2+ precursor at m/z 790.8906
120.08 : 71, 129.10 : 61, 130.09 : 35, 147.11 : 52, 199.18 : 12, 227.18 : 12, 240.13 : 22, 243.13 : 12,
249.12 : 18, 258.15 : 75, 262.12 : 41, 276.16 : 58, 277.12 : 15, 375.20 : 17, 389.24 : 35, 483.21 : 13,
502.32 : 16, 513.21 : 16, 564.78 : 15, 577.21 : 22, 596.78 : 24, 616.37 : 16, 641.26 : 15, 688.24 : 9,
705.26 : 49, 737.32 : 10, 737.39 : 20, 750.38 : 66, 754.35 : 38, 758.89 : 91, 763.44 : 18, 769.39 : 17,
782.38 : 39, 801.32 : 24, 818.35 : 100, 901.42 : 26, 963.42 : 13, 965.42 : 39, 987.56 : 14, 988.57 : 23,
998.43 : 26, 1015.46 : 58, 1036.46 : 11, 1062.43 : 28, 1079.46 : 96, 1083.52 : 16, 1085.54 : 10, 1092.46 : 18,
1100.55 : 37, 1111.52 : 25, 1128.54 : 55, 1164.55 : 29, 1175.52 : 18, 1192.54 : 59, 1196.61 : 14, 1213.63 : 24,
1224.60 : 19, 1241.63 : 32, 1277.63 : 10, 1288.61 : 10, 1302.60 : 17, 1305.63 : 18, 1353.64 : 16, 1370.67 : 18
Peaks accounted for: none
Candidate: no reliable match

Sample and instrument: The origin of the sample is Borreliella burgdorferi. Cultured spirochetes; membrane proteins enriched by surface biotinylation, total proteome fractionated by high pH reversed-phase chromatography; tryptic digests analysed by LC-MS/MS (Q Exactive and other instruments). Experimental condition: run type: fraction series; strain: B31-5A4; extract: total proteome, high pH reversed-phase fractionation; fraction: fraction 14.